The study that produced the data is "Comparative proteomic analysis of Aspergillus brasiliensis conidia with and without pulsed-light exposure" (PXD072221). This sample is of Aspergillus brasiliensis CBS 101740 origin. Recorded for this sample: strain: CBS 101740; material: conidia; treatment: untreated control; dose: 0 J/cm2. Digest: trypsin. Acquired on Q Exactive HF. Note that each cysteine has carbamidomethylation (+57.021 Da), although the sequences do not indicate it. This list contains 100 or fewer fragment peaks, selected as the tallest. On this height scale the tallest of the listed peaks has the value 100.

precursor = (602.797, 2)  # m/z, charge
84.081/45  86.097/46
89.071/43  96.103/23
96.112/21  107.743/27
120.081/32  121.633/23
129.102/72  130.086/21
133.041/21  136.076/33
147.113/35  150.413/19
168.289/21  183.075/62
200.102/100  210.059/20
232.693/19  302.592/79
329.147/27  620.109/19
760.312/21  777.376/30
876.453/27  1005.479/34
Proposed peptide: AQEVDADMVVK
Assignment confidence: 90%
Chemical formula: C50H85N13O19S
Theoretical neutral mass: 1203.5805 Da
Backbone bonds with an ion: 4 of 10
Species: Aspergillus brasiliensis
Measured neutral mass: 1203.579 Da
Residues the ladder does not order: A1-Q2, D5-V10
Peak identities: 200.10 is b2+, 129.10 is y1-H2O+, 183.08 is b2-NH3+, 84.08 is immonium K-NH3, 147.11 is y1+, 1005.48 is y9+, 777.38 is y7+, 329.15 is b3+, 876.45 is y8+, 130.09 is y1-NH3+